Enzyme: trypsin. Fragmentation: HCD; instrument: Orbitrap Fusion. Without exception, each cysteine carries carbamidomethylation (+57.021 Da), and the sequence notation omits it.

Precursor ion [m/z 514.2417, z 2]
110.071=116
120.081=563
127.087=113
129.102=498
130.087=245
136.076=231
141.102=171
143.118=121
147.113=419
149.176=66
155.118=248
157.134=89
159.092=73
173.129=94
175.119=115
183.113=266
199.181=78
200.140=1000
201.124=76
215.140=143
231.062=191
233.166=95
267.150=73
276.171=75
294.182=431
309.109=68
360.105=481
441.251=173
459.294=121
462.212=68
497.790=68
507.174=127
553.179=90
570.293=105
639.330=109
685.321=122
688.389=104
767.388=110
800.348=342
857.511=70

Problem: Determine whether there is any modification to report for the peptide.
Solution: No modification to report.

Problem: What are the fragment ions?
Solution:
- y(1), 147.113
- y(2), 294.182
- y(3), 441.251
- y(4), 570.293
- y(5), 685.321
- y(6), 800.348
- y(1)-H2O, 129.102
- y(1)-NH3, 130.087
- y(2)-H2O, 276.171
- a(2), 200.140
- internal DD, 231.062
- internal DDE, 360.105
- internal DDEF, 507.174
- immonium F, 120.081

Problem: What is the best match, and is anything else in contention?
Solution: NIDDEFFK 0.99